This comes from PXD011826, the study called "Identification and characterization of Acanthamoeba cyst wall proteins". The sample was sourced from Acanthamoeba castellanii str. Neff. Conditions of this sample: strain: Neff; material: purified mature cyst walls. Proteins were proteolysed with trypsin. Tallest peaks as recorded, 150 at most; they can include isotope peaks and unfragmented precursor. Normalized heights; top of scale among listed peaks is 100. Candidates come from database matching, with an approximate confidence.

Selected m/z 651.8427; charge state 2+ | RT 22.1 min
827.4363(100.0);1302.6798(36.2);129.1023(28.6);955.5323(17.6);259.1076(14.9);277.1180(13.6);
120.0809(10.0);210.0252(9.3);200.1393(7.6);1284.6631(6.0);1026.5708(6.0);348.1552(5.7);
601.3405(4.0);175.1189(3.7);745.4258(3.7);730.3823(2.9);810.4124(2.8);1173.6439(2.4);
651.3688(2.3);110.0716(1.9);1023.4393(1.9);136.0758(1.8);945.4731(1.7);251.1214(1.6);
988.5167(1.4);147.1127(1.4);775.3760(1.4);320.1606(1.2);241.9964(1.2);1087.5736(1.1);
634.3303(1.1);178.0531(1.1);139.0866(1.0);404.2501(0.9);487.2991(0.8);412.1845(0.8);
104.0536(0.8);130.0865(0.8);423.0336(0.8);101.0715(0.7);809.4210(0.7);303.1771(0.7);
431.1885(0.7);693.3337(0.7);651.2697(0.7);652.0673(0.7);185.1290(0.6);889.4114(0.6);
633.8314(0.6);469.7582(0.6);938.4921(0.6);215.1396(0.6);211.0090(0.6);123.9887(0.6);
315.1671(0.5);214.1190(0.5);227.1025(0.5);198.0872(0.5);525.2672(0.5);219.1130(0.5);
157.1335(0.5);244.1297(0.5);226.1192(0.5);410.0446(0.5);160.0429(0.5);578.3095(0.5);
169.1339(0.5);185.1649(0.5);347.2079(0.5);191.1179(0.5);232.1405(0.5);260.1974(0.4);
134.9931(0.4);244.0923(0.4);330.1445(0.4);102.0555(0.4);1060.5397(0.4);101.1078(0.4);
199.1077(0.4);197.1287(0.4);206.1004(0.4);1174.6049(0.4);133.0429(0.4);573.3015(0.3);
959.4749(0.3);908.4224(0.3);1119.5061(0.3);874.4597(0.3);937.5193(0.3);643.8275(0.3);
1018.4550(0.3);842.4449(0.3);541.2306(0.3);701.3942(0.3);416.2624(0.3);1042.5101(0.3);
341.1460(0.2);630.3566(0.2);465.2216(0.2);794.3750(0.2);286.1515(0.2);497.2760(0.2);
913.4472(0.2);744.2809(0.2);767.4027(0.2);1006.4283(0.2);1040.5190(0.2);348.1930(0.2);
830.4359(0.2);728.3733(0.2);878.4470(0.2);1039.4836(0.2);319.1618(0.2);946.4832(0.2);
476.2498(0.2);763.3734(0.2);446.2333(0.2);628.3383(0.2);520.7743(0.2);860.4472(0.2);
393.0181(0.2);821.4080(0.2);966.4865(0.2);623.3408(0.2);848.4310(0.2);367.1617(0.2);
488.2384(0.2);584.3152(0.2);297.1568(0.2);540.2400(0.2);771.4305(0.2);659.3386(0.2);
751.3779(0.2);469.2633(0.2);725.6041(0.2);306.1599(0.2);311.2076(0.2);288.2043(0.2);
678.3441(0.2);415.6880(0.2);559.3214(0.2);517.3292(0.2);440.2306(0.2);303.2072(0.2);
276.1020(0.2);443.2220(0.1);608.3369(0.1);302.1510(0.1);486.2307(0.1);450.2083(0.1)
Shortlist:
#1 [Acetyl]-SFAKPENALQR (99%)
Modifications: acetylation on the N-terminus | Calculated monoisotopic mass: 1301.6728 Da | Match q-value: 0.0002 | Observed mass: 1301.671 Da | Residues whose order the peaks leave open: none
Peak annotations: {"101.0715": "Imm-Q", "101.1078": "Imm-K", "102.0555": "a1", "120.0809": "Imm-F", "157.1335": "internal AL-28", "175.1189": "y1", "185.1290": "internal AL", "191.1179": "internal FA-28", "199.1077": "internal PE-28", "200.1393": "internal AK", "219.1130": "internal FA", "227.1025": "internal PE", "244.0923": "internal EN", "259.1076": "b2-18", "277.1180": "b2", "286.1515": "y2-17", "303.1771": "y2", "320.1606": "a3", "330.1445": "b3-18", "341.1460": "internal PEN", "347.2079": "internal FAK", "348.1552": "b3", "412.1845": "internal PENA", "416.2624": "y3", "469.2633": "y8-18^2+", "469.7582": "y8-17^2+", "476.2498": "b4", "487.2991": "y4", "525.2672": "internal PENAL", "573.3015": "b5", "584.3152": "y5-17", "601.3405": "y5", "730.3823": "y6", "809.4210": "y7-18", "810.4124": "y7-17", "827.4363": "y7", "937.5193": "y8-18", "955.5323": "y8", "1026.5708": "y9", "1173.6439": "y10", "1302.6798": "precursor"}